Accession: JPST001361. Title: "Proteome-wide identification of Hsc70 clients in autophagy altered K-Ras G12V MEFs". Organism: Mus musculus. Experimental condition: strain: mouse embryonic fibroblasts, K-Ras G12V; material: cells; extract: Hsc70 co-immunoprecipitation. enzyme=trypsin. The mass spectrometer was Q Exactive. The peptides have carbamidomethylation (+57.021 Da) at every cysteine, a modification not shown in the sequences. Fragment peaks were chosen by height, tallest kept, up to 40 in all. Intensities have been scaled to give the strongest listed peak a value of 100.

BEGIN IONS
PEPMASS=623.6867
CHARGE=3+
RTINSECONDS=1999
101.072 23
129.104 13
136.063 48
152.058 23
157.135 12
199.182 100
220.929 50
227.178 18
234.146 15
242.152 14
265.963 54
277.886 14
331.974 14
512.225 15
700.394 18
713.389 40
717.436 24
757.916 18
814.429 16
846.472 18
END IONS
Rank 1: ILQDGGLQVVEKQNLSK
Est. probability: 90%
Modifications: none | Error: +0.8 ppm | Matched intensity: 45% | Backbone bonds with an ion: 6 of 16 | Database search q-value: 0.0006 | Protein: D-3-phosphoglycerate dehydrogenase (Phgdh, Q61753) | Location: 22-38 | Organism: Mus musculus
Marked peaks: 234.146 [y2] | 717.436 [y6] | 846.472 [y7] | 700.394 [y13++] | 757.916 [y14++] | 227.178 [b2] | 129.104 [y1-H2O] | 199.182 [a2] | 101.072 [Imm-Q]